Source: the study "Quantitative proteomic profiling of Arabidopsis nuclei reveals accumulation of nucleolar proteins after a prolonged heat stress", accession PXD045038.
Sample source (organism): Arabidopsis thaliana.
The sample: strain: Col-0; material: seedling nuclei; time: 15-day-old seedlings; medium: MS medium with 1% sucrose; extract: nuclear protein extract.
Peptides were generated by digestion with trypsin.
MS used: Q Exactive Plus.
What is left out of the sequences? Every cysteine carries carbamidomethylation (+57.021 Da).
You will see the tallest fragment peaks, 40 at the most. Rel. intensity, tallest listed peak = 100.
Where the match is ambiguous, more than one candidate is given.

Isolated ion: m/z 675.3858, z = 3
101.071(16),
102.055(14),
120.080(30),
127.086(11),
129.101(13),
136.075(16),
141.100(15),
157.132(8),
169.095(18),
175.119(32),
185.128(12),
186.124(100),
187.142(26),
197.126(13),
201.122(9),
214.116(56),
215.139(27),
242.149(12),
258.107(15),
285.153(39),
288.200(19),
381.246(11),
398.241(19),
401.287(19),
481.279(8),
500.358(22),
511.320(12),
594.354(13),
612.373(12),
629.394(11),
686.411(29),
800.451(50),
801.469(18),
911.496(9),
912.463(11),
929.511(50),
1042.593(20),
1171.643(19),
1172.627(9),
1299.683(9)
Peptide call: NVALLTLQELENGEVLLR
How sure: very strong
Mods: none
Formula: C89H154N24O29
Calculated monoisotopic mass: 2023.1314 Da
Error: +2.1 ppm
Share of listed intensity explained: 81%
Bond coverage: 16 of 17
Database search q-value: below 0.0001
Marked peaks:
101.07	Q immonium
102.06	E immonium
157.13	internal AL-CO
175.12	y1
185.13	internal AL
186.12	a2
187.14	internal LT-CO
197.13	internal LT-H2O
214.12	b2
215.14	internal LT
242.15	internal LQ
258.11	internal QE
285.15	b3
288.20	y2
398.24	b4
401.29	y3
500.36	y4
511.32	b5
594.35	b6-H2O
612.37	b6
629.39	y5
686.41	y6
800.45	y7
911.50	y8-H2O
912.46	y8-NH3
929.51	y8
1042.59	y9
1171.64	y10
1299.68	y11